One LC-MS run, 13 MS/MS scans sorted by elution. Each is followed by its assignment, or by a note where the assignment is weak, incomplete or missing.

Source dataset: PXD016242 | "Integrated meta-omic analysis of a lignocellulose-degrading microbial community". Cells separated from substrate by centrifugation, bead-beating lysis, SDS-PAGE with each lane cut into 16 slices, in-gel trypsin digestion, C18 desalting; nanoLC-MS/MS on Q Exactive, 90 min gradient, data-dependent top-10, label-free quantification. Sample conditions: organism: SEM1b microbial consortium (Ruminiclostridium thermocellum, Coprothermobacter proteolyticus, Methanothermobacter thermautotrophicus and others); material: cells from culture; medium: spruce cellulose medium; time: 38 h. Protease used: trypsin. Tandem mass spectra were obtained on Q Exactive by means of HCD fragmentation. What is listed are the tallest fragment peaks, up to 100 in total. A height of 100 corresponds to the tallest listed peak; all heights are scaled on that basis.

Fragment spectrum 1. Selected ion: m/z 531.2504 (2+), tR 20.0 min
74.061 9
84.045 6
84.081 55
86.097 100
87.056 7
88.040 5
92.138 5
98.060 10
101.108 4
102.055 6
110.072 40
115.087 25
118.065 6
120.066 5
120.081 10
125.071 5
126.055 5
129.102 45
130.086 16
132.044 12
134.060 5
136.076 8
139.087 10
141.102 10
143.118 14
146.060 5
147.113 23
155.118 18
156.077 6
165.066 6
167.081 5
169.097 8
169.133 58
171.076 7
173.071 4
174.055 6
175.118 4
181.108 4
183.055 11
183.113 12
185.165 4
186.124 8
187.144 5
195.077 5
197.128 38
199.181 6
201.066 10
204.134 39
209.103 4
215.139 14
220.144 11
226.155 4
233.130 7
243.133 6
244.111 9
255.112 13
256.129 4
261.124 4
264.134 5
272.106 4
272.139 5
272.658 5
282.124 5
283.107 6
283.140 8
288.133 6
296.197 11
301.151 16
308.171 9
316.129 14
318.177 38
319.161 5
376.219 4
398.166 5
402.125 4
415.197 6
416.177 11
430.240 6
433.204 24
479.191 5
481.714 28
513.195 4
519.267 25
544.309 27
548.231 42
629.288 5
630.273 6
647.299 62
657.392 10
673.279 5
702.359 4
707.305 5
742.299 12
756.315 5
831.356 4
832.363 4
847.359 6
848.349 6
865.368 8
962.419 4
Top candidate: VPW(diox)VDDNGK, probable
Theoretical neutral mass: 1060.4825 Da
Organism: Acetivibrio thermocellus
Annotation:
m/z 147.113: y1
m/z 204.134: y2
m/z 318.177: y3
m/z 433.204: y4
m/z 548.231: y5
m/z 647.299: y6
m/z 865.368: y7
m/z 962.419: y8
m/z 481.714: y8^2+
m/z 197.128: b2
m/z 415.197: b3
m/z 629.288: b5
m/z 129.102: y1-H2O
m/z 130.086: y1-NH3
m/z 186.124: y2-H2O
m/z 301.151: y3-NH3
m/z 416.177: y4-NH3
m/z 630.273: y6-NH3
m/z 847.359: y7-H2O
m/z 848.349: y7-NH3
m/z 169.133: a2
m/z 402.125: DDNG internal
m/z 84.081: immonium K-NH3
m/z 87.056: immonium N
m/z 88.040: immonium D
m/z 101.108: immonium K

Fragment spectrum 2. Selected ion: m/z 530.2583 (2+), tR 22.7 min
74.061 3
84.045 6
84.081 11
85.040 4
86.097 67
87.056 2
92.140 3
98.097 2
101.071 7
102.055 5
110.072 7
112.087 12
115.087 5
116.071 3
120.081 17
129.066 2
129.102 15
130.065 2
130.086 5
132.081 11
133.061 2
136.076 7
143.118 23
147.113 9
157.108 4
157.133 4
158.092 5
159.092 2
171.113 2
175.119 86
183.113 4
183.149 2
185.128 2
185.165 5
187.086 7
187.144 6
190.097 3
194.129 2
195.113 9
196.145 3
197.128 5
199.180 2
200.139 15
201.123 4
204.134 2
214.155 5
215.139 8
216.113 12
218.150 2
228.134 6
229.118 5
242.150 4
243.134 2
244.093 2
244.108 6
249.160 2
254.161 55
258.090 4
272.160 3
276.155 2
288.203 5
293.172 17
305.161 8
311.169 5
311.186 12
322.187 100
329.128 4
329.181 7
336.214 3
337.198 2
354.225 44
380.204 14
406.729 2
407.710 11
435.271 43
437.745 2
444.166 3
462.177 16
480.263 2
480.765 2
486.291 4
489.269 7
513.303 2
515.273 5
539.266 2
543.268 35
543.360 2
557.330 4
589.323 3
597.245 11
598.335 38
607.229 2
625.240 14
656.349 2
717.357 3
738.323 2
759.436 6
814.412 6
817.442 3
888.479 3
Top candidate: RPGC(triox)YLFR, probable
Theoretical neutral mass: 1058.4967 Da
Organism: Acetivibrio thermocellus
Annotation:
m/z 175.119: y1
m/z 322.187: y2
m/z 435.271: y3
m/z 598.335: y4
m/z 254.161: b2
m/z 311.186: b3
m/z 462.177: b4
m/z 625.240: b5
m/z 738.323: b6
m/z 157.108: y1-H2O
m/z 158.092: y1-NH3
m/z 305.161: y2-NH3
m/z 293.172: b3-H2O
m/z 444.166: b4-H2O
m/z 607.229: b5-H2O
m/z 597.245: a5
m/z 86.097: immonium L/I
m/z 112.087: immonium R-NH3
m/z 120.081: immonium F
m/z 136.076: immonium Y

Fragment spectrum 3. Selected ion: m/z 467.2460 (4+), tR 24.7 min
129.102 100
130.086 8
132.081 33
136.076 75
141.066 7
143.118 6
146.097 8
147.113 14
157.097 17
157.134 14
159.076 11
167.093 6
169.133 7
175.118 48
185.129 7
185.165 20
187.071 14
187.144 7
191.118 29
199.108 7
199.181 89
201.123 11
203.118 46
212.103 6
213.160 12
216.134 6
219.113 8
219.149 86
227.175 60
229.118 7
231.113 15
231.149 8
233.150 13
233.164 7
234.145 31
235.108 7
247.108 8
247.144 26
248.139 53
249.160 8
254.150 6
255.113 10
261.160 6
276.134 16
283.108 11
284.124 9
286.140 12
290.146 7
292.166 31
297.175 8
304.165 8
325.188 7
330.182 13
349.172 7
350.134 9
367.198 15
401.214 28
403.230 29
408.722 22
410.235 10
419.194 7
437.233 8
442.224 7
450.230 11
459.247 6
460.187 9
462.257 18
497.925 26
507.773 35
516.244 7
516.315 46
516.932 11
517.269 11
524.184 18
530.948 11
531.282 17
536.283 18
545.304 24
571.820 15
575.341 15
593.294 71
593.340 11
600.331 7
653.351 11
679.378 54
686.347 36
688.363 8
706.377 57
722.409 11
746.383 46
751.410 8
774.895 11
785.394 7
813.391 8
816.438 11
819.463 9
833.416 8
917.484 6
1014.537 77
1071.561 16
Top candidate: (cam)-AFVGEYKPTHYLLDR, favoured / AFVGE(cam)YKPTHYLLDR, outside chance
Organism: Acetivibrio thermocellus
Annotation (first sequence):
m/z 175.118: y1
m/z 290.146: y2
m/z 403.230: y3
m/z 516.315: y4
m/z 679.378: y5
m/z 816.438: y6
m/z 408.722: y6^2+
m/z 917.484: y7
m/z 459.247: y7^2+
m/z 1014.537: y8
m/z 507.773: y8^2+
m/z 571.820: y9^2+
m/z 653.351: y10^2+
m/z 746.383: y12^2+
m/z 497.925: y12^3+
m/z 530.948: y13^3+
m/z 276.134: b2
m/z 248.139: a2
m/z 286.140: VGE internal
m/z 304.165: FVG internal
m/z 350.134: GEY internal
m/z 136.076: immonium Y
m/z 531.282: y13^3+ isotope

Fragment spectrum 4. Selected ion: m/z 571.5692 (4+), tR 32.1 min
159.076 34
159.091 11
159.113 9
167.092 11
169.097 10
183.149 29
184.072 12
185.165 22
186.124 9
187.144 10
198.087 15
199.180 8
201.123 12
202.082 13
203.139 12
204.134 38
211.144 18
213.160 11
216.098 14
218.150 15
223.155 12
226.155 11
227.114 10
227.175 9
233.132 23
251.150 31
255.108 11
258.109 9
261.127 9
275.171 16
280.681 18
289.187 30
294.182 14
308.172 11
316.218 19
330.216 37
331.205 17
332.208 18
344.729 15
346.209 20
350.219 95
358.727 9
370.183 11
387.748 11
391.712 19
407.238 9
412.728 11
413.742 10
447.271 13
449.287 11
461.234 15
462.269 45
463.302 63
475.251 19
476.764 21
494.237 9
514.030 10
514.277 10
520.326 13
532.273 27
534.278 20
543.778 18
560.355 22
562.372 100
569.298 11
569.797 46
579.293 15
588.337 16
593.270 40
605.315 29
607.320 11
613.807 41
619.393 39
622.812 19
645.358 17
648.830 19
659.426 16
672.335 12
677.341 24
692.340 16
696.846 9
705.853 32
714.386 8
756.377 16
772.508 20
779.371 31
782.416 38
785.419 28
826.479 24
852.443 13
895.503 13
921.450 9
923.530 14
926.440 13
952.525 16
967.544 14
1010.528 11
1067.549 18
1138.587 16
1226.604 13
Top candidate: HNSRPFIFSASIPPANAAAALK isolated at M+3, favoured
Annotation:
m/z 826.479: y9
m/z 413.742: y9^2+
m/z 923.530: y10
m/z 462.269: y10^2+
m/z 370.183: b6^2+
m/z 852.443: b7
m/z 543.778: b9^2+
m/z 579.293: b10^2+
m/z 622.812: b11^2+
m/z 1067.549: b21^2+
m/z 1226.604: b11-H2O
m/z 613.807: b11-H2O^2+

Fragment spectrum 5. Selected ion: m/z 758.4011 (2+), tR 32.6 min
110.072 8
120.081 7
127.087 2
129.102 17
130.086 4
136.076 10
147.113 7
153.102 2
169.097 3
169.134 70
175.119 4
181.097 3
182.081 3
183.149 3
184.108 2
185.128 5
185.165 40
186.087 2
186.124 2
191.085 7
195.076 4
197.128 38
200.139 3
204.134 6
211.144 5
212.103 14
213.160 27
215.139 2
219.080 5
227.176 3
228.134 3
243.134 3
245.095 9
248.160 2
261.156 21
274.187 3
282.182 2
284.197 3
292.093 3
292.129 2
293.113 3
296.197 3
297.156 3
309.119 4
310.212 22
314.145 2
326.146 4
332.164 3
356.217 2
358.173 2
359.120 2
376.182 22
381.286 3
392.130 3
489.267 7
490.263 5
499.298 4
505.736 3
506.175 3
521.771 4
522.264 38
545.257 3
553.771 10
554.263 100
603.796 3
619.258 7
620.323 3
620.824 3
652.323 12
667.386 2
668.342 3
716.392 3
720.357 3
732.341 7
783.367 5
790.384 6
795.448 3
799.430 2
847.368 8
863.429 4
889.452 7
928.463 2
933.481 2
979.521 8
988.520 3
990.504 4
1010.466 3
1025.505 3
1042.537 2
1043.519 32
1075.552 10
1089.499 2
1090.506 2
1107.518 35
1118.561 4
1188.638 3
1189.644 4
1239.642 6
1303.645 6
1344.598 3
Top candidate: NPNISVVWNSEVR isolated at M+2, probable
Theoretical neutral mass: 1512.7685 Da
Organism: Acetivibrio thermocellus
Annotation:
m/z 175.119: y1
m/z 274.187: y2
m/z 490.263: y4
m/z 790.384: y6
m/z 889.452: y7
m/z 988.520: y8
m/z 1075.552: y9
m/z 1188.638: y10
m/z 212.103: b2
m/z 326.146: b3
m/z 195.076: b2-NH3
m/z 309.119: b3-NH3
m/z 184.108: a2
m/z 1189.644: y10 isotope

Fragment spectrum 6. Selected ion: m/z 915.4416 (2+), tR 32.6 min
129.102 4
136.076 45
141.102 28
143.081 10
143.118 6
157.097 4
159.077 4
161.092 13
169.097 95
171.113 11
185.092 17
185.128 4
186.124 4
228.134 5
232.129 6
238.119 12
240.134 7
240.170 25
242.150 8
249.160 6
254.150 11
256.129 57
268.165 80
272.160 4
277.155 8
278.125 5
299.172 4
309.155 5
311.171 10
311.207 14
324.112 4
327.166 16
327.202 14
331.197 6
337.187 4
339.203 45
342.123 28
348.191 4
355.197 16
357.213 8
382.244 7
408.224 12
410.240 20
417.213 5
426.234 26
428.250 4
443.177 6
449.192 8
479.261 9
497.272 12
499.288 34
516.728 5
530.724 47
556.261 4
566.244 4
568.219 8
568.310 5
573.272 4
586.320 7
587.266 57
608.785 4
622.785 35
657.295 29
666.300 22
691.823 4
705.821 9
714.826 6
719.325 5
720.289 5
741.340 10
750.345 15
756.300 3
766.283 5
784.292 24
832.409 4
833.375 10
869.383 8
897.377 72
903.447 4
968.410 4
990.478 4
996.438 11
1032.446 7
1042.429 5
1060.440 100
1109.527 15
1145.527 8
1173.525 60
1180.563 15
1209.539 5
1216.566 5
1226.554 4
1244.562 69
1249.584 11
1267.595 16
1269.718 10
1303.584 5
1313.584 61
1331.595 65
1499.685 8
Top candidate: M(ox)GHPESEIYLASPAVAAA, probable
Theoretical neutral mass: 1828.8666 Da
Organism: Acetivibrio thermocellus
Annotation:
m/z 161.092: y2
m/z 232.129: y3
m/z 331.197: y4
m/z 499.288: y6
m/z 586.320: y7
m/z 342.123: b3
m/z 568.219: b5
m/z 784.292: b7
m/z 897.377: b8
m/z 1060.440: b9
m/z 530.724: b9^2+
m/z 1173.525: b10
m/z 587.266: b10^2+
m/z 1244.562: b11
m/z 622.785: b11^2+
m/z 1331.595: b12
m/z 666.300: b12^2+
m/z 714.826: b13^2+
m/z 1499.685: b14
m/z 750.345: b14^2+
m/z 143.081: y2-H2O
m/z 568.310: y7-H2O
m/z 278.125: b3-CH4SO
m/z 324.112: b3-H2O
m/z 766.283: b7-H2O
m/z 833.375: b8-CH4SO
m/z 996.438: b9-CH4SO
m/z 1042.429: b9-H2O
m/z 1109.527: b10-CH4SO
m/z 1180.563: b11-CH4SO
m/z 1226.554: b11-H2O
m/z 1267.595: b12-CH4SO
m/z 1313.584: b12-H2O
m/z 657.295: b12-H2O^2+
m/z 705.821: b13-H2O^2+
m/z 741.340: b14-H2O^2+
m/z 756.300: a7
m/z 869.383: a8
m/z 1032.446: a9
m/z 1145.527: a10
m/z 1216.566: a11
m/z 141.102: PA-CO internal
m/z 143.118: AV-CO internal
m/z 157.097: SP-CO internal
m/z 159.077: AS internal
m/z 169.097: PA internal
m/z 171.113: AV internal
m/z 185.092: SP internal
m/z 185.128: LA internal
m/z 238.119: ASP-H2O internal
m/z 242.150: AVA internal
m/z 249.160: IY-CO internal
m/z 254.150: LAS-H2O internal
m/z 256.129: ASP internal
m/z 268.165: PAV internal
m/z 272.160: LAS internal
m/z 277.155: IY internal
m/z 327.166: ASPA internal
m/z 339.203: PAVA internal
m/z 348.191: YLA internal
m/z 355.197: SPAV internal
m/z 410.240: PAVAA internal
m/z 443.177: PESE internal
m/z 556.261: PESEI internal
m/z 719.325: PESEIY internal
m/z 136.076: immonium Y

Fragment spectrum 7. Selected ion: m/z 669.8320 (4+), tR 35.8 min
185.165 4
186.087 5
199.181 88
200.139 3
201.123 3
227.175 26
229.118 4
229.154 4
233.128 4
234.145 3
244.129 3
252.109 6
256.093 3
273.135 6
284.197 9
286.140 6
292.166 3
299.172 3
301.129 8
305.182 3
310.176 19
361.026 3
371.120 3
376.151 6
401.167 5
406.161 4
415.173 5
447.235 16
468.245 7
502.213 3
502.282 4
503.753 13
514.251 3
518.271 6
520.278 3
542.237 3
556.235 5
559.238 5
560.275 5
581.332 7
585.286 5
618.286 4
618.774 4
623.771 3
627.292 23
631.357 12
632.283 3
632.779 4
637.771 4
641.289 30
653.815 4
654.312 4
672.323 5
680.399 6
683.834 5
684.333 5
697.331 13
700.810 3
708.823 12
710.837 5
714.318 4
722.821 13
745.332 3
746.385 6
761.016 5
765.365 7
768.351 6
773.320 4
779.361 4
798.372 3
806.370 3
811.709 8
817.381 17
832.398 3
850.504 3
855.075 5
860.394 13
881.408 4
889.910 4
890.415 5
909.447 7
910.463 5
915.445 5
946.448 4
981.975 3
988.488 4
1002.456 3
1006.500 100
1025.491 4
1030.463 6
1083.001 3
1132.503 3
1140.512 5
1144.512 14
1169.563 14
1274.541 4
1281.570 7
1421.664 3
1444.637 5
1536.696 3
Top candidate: ILGLDDSALKN(deam)N(deam)NHYPYDLAHYK, favoured / ILGLDDSALKN(deam)NN(deam)HYPYDLAHYK, outside chance
Organism: Acetivibrio thermocellus
Annotation (first sequence):
m/z 310.176: y2
m/z 447.235: y3
m/z 518.271: y4
m/z 631.357: y5
m/z 746.385: y6
m/z 909.447: y7
m/z 1006.500: y8
m/z 503.753: y8^2+
m/z 1169.563: y9
m/z 585.286: y9^2+
m/z 653.815: y10^2+
m/z 710.837: y11^2+
m/z 768.351: y12^2+
m/z 889.910: y14^2+
m/z 946.448: y15^2+
m/z 981.975: y16^2+
m/z 1025.491: y17^2+
m/z 1083.001: y18^2+
m/z 1140.512: y19^2+
m/z 798.372: y20^3+
m/z 817.381: y21^3+
m/z 855.075: y22^3+
m/z 227.175: b2
m/z 284.197: b3
m/z 292.166: y2-H2O
m/z 988.488: y8-H2O
m/z 199.181: a2
m/z 201.123: LD-CO internal
m/z 229.118: LD internal
m/z 244.129: KN(deam) internal
m/z 252.109: NH internal
m/z 273.135: HY-CO internal
m/z 286.140: GLD internal
m/z 301.129: HY internal
m/z 376.151: PYD internal
m/z 401.167: GLDD internal
m/z 415.173: NHY internal
m/z 560.275: PYDLA internal
m/z 697.331: PYDLAH internal
m/z 654.312: y10^2+ isotope
m/z 890.415: y14^2+ isotope

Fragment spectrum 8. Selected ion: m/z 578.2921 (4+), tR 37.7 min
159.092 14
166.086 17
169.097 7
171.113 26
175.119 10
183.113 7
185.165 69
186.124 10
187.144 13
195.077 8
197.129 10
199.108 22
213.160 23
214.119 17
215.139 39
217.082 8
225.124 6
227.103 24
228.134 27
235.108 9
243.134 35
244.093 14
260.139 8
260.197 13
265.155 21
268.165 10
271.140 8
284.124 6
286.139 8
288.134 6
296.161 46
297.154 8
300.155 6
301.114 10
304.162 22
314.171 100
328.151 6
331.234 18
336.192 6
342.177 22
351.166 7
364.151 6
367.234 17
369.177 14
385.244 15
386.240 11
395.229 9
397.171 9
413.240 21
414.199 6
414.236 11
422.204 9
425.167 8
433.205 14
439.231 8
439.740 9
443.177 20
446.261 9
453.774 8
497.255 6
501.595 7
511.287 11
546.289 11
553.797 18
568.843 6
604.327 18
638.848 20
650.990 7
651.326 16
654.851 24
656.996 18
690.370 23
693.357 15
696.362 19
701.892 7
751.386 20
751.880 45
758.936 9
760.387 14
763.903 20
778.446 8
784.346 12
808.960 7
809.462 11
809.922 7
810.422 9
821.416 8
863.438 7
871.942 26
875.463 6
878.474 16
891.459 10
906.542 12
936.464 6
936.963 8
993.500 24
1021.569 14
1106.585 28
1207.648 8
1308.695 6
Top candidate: AGVNPETDFATWDKFK(cam)DALK, favoured
Annotation:
m/z 260.197: y2
m/z 331.234: y3
m/z 446.261: y4
m/z 778.446: y6
m/z 906.542: y7
m/z 453.774: y7^2+
m/z 1021.569: y8
m/z 511.287: y8^2+
m/z 1207.648: y9
m/z 604.327: y9^2+
m/z 1308.695: y10
m/z 654.851: y10^2+
m/z 690.370: y11^2+
m/z 763.903: y12^2+
m/z 821.416: y13^2+
m/z 871.942: y14^2+
m/z 936.464: y15^2+
m/z 656.996: y16^3+
m/z 228.134: b3
m/z 342.177: b4
m/z 439.231: b5
m/z 784.346: b8
m/z 422.204: b5-NH3
m/z 271.140: GVN internal
m/z 300.155: DAL internal
m/z 328.151: PET internal
m/z 364.151: TDF internal
m/z 443.177: PETD internal
m/z 159.092: immonium W
m/z 936.963: y15^2+ isotope

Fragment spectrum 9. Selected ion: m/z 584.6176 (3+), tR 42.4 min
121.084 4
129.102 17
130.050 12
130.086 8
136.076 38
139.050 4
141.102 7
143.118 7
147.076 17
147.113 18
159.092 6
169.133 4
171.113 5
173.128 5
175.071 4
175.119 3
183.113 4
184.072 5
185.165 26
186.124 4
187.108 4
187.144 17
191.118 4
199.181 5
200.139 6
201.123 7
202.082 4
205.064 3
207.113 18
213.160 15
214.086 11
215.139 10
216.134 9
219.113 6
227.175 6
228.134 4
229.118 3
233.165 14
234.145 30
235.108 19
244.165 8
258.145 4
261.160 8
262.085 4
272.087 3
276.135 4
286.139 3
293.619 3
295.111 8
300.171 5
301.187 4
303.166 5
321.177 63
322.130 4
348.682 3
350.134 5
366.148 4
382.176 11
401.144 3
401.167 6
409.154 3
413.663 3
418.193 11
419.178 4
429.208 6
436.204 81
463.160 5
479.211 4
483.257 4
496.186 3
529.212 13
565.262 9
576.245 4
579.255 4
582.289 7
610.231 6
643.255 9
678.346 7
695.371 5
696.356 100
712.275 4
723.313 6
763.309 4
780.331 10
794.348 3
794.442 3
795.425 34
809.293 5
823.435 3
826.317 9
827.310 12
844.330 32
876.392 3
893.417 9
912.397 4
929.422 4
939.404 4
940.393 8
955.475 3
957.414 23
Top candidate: YAFM(ox)GGSNLVIFN(deam)SSK, secure
Theoretical neutral mass: 1750.8236 Da
Organism: Acetivibrio thermocellus
Annotation:
m/z 147.113: y1
m/z 234.145: y2
m/z 321.177: y3
m/z 436.204: y4
m/z 696.356: y6
m/z 348.682: y6^2+
m/z 795.425: y7
m/z 235.108: b2
m/z 382.176: b3
m/z 529.212: b4
m/z 643.255: b6
m/z 844.330: b8
m/z 957.414: b9
m/z 129.102: y1-H2O
m/z 130.086: y1-NH3
m/z 216.134: y2-H2O
m/z 303.166: y3-H2O
m/z 418.193: y4-H2O
m/z 419.178: y4-NH3
m/z 565.262: y5-H2O
m/z 678.346: y6-H2O
m/z 579.255: b6-CH4SO
m/z 712.275: b7-H2O
m/z 780.331: b8-CH4SO
m/z 826.317: b8-H2O
m/z 827.310: b8-NH3
m/z 893.417: b9-CH4SO
m/z 939.404: b9-H2O
m/z 940.393: b9-NH3
m/z 207.113: a2
m/z 929.422: a9
m/z 147.076: SS-CO internal
m/z 175.071: SS internal
m/z 184.072: SN-H2O internal
m/z 185.165: LV-CO internal
m/z 191.118: AF-CO internal
m/z 200.139: NL-CO internal
m/z 202.082: SN internal
m/z 205.064: M(ox)G internal
m/z 213.160: LV internal
m/z 219.113: AF internal
m/z 228.134: NL internal
m/z 233.165: IF-CO internal
m/z 261.160: IF internal
m/z 262.085: M(ox)GG internal
m/z 295.111: FM(ox) internal
m/z 350.134: FN(deam)S internal
m/z 366.148: AFM(ox) internal
m/z 409.154: FM(ox)GG internal
m/z 136.076: immonium Y

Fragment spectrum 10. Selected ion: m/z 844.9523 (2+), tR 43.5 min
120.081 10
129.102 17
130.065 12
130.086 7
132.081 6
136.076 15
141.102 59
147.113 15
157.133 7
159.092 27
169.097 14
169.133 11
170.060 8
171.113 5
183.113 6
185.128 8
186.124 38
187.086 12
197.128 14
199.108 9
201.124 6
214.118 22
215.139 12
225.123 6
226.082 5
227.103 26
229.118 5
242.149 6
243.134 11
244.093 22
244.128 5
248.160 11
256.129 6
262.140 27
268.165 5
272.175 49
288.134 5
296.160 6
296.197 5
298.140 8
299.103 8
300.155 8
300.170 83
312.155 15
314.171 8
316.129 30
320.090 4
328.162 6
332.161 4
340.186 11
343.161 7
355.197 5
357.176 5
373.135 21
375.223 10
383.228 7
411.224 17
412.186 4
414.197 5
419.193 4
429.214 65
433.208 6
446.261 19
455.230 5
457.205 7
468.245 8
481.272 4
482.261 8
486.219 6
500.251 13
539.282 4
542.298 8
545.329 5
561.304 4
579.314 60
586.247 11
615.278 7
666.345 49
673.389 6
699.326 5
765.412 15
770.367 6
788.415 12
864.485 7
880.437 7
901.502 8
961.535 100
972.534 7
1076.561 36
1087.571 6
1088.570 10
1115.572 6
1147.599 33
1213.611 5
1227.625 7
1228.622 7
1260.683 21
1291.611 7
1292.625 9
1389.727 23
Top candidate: no reliable match

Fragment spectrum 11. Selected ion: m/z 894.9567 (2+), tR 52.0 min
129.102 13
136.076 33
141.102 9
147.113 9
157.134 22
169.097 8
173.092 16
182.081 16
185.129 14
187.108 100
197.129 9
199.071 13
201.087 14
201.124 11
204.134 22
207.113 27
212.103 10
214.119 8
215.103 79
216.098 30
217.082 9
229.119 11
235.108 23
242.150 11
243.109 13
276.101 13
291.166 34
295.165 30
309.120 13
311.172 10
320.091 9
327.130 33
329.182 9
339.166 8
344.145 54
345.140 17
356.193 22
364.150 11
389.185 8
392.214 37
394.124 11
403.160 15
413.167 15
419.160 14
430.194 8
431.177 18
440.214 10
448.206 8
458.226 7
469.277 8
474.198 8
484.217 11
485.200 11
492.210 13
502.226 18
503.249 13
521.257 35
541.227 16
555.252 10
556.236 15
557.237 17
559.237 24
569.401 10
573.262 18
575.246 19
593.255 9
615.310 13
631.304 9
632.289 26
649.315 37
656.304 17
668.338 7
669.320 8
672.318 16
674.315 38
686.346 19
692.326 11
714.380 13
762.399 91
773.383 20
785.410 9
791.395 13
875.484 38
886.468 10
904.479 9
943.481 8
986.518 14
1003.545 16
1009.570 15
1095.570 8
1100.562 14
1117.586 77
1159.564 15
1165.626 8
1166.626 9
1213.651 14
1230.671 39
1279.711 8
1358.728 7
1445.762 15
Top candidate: no peptide assigned

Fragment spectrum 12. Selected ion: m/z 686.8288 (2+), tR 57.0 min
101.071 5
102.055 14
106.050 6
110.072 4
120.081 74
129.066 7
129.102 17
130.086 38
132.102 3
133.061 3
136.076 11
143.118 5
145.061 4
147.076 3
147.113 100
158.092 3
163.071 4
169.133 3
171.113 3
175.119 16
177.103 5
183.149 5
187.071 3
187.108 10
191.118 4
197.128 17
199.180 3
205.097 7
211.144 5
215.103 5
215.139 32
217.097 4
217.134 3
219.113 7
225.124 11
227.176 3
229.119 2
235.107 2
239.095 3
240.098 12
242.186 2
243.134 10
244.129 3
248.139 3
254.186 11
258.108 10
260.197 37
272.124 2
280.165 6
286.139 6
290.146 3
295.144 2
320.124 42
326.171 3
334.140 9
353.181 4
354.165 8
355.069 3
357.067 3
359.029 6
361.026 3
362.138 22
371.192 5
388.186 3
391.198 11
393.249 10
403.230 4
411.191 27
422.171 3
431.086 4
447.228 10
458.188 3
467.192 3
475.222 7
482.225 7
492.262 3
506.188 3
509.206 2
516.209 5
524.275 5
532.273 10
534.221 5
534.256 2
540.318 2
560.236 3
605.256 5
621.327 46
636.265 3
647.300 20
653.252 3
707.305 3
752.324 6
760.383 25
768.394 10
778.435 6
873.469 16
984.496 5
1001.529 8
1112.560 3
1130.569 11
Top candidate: FGDVDAFPLC(triox)IK, probable
Theoretical neutral mass: 1371.6381 Da
Organism: Acetivibrio thermocellus
Annotation:
m/z 147.113: y1
m/z 260.197: y2
m/z 411.191: y3
m/z 524.275: y4
m/z 621.327: y5
m/z 768.394: y6
m/z 205.097: b2
m/z 320.124: b3
m/z 534.221: b5
m/z 605.256: b6
m/z 752.324: b7
m/z 129.102: y1-H2O
m/z 130.086: y1-NH3
m/z 242.186: y2-H2O
m/z 516.209: b5-H2O
m/z 177.103: a2
m/z 183.149: PL-CO internal
m/z 187.071: DA internal
m/z 187.108: DV-CO internal
m/z 191.118: AF-CO internal
m/z 211.144: PL internal
m/z 215.103: DV internal
m/z 219.113: AF internal
m/z 272.124: GDV internal
m/z 286.139: VDA internal
m/z 334.140: DAF internal
m/z 362.138: PLC(triox) internal
m/z 475.222: PLC(triox)I internal
m/z 509.206: FPLC(triox) internal
m/z 120.081: immonium F

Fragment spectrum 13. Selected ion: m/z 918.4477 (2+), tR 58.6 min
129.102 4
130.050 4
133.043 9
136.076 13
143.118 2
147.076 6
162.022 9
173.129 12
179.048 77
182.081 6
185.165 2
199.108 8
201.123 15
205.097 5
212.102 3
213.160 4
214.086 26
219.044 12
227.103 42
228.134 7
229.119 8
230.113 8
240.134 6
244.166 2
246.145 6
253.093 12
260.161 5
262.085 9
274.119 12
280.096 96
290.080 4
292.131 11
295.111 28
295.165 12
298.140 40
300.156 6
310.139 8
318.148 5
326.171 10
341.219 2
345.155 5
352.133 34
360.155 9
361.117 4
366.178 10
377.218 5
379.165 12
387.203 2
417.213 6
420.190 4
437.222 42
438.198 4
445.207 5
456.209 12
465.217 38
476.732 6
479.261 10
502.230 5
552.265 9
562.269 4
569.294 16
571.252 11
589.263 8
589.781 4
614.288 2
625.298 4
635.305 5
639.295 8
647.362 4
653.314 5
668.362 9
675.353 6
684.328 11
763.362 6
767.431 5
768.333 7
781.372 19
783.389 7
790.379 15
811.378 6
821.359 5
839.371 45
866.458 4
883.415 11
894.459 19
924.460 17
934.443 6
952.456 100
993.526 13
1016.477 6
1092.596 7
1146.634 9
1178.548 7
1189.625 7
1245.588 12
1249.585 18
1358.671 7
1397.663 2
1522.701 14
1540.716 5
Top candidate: FM(ox)GIPIDPETQIVVTC(cam), probable
Theoretical neutral mass: 1834.8845 Da
Organism: Acetivibrio thermocellus
Annotation:
m/z 179.048: y1
m/z 280.096: y2
m/z 379.165: y3
m/z 295.111: b2
m/z 352.133: b3
m/z 465.217: b4
m/z 562.269: b5
m/z 675.353: b6
m/z 790.379: b7
m/z 1016.477: b9
m/z 1245.588: b11
m/z 1358.671: b12
m/z 262.085: y2-H2O
m/z 437.222: a4
m/z 647.362: a6
m/z 318.148: M(ox)GI internal
m/z 326.171: PID internal
m/z 341.219: QIV internal
m/z 456.209: PETQ internal
m/z 552.265: PIDPE internal
m/z 569.294: PETQI internal
m/z 653.314: PIDPET internal
m/z 668.362: PETQIV internal
m/z 133.043: immonium C(cam)